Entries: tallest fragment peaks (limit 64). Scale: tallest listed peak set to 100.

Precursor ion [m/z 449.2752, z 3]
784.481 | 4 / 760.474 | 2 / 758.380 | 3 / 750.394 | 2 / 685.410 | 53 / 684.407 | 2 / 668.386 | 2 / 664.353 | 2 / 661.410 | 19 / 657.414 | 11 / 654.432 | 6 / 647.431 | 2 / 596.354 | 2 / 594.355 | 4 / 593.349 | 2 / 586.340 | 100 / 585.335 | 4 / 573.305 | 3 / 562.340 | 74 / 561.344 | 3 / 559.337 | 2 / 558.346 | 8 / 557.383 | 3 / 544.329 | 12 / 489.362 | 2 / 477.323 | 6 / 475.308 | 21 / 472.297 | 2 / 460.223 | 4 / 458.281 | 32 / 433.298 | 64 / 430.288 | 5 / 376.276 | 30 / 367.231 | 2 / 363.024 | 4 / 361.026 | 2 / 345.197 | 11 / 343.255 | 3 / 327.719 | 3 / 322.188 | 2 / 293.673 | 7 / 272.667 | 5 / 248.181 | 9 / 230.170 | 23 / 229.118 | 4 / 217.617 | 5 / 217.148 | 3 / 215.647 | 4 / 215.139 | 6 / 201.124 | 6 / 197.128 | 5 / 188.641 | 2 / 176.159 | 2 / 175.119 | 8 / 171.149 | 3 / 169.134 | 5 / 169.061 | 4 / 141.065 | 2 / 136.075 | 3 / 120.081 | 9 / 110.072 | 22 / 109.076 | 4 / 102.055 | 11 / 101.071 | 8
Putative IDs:
- (+229.16)-DIQVVEGK(+229.16)	0.99
Modified residues: a TMT 6/10/11-plex tag on the N-terminus and a TMT 6/10/11-plex tag on K8 | Chemical formula: C54[13C]8H106N12[15N]2O18 | Theoretical neutral mass: 1344.8019 Da | Precursor error: +1.4 ppm | Matched intensity: 72% | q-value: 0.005 | From protein: NudC domain-containing protein 1 (Nudcd1, A0A9K3Y8F7) | Location: 314-321 | Protein's organism: Rattus norvegicus | Measured neutral mass: 1344.804 Da | Stretches of unproven order: none
Fragment annotation:
784.481 | 4 <b5> / 760.474 | 2 <y5> / 758.380 | 3 <n/a> / 750.394 | 2 <n/a> / 685.410 | 53 <b4> / 684.407 | 2 <n/a> / 668.386 | 2 <b4-NH3> / 664.353 | 2 <n/a> / 661.410 | 19 <y4> / 657.414 | 11 <a4> / 654.432 | 6 <n/a> / 647.431 | 2 <n/a> / 596.354 | 2 <n/a> / 594.355 | 4 <n/a> / 593.349 | 2 <n/a> / 586.340 | 100 <b3> / 585.335 | 4 <n/a> / 573.305 | 3 <n/a> / 562.340 | 74 <y3> / 561.344 | 3 <n/a> / 559.337 | 2 <n/a> / 558.346 | 8 <a3> / 557.383 | 3 <n/a> / 544.329 | 12 <y3-H2O> / 489.362 | 2 <n/a> / 477.323 | 6 <n/a> / 475.308 | 21 <n/a> / 472.297 | 2 <n/a> / 460.223 | 4 <n/a> / 458.281 | 32 <b2> / 433.298 | 64 <y2> / 430.288 | 5 <a2> / 376.276 | 30 <y1> / 367.231 | 2 <n/a> / 363.024 | 4 <n/a> / 361.026 | 2 <n/a> / 345.197 | 11 <b1> / 343.255 | 3 <n/a> / 327.719 | 3 <n/a> / 322.188 | 2 <n/a> / 293.673 | 7 <n/a> / 272.667 | 5 <y3-H2O(2+)> / 248.181 | 9 <n/a> / 230.170 | 23 <whole tag> / 229.118 | 4 <int VE> / 217.617 | 5 <n/a> / 217.148 | 3 <n/a> / 215.647 | 4 <n/a> / 215.139 | 6 <n/a> / 201.124 | 6 <int VE-CO> / 197.128 | 5 <n/a> / 188.641 | 2 <y1(2+)> / 176.159 | 2 <n/a> / 175.119 | 8 <n/a> / 171.149 | 3 <n/a> / 169.134 | 5 <n/a> / 169.061 | 4 <n/a> / 141.065 | 2 <n/a> / 136.075 | 3 <n/a> / 120.081 | 9 <n/a> / 110.072 | 22 <n/a> / 109.076 | 4 <n/a> / 102.055 | 11 <Imm-E> / 101.071 | 8 <Imm-Q>

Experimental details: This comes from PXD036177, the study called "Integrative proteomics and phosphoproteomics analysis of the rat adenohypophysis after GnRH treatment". The sample was sourced from Rattus norvegicus. Sample conditions: material: adenohypophysis; multiplexed conditions: negative control and GnRH (gonadorelin) treated. The enzyme used for digestion was trypsin. Instrument: Q Exactive HF, HCD.